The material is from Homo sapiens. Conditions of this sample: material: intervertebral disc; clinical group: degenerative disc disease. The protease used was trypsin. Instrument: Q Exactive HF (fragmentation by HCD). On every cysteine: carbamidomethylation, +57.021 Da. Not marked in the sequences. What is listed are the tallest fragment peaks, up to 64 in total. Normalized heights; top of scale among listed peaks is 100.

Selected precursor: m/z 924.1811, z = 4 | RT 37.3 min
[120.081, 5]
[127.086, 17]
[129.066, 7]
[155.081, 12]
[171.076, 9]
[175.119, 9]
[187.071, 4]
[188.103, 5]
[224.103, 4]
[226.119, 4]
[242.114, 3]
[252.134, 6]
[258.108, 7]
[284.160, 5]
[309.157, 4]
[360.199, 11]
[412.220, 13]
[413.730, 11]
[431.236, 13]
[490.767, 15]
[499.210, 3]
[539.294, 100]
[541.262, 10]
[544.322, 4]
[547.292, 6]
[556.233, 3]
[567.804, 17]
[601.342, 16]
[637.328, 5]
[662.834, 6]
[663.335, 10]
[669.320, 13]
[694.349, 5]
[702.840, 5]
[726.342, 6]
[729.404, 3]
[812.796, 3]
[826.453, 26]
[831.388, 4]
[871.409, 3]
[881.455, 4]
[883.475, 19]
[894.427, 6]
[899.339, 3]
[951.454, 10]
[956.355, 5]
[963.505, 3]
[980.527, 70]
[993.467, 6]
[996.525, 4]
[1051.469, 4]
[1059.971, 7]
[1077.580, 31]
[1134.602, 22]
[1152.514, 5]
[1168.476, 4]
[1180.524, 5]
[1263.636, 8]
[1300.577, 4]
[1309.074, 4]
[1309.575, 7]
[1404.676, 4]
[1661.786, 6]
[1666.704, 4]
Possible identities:
  AGEP[+15.9949]GLQGPAGPP[+15.9949]GEKGEP[+15.9949]GDDGPSGAEGPPGPQGLAGQR, probability 65%
  anything else, probability 35%
Neutral mass: 3692.695 Da
Peak labels: 175.12: y1 | 360.20: y3 | 431.24: y4 | 544.32: y5 | 601.34: y6 | 729.40: y7 | 826.45: y8 | 413.73: y8^2+ | 883.48: y9 | 980.53: y10 | 490.77: y10^2+ | 1077.58: y11 | 539.29: y11^2+ | 1134.60: y12 | 567.80: y12^2+ | 1263.64: y13 | 129.07: b2 | 258.11: b3 | 541.26: b6 | 669.32: b7 | 726.34: b8 | 894.43: b10 | 951.45: b11 | 1661.79: b18 | 831.39: b18^2+ | 1059.97: b23^2+ | 1180.52: b26^2+ | 1309.07: b29^2+ | 963.51: y10-NH3 | 127.09: int(GP-CO) | 155.08: int(GP) | 171.08: int(P[+15.9949]G) | 187.07: int(GE) | 224.10: int(GPS-H2O) | 226.12: int(PQ) | 242.11: int(GPS) | 252.13: int(GPP) | 284.16: int(P[+15.9949]GL) | 309.16: int(GPPG) | 412.22: int(P[+15.9949]GLQ) | 1309.58: b29^2+ isotope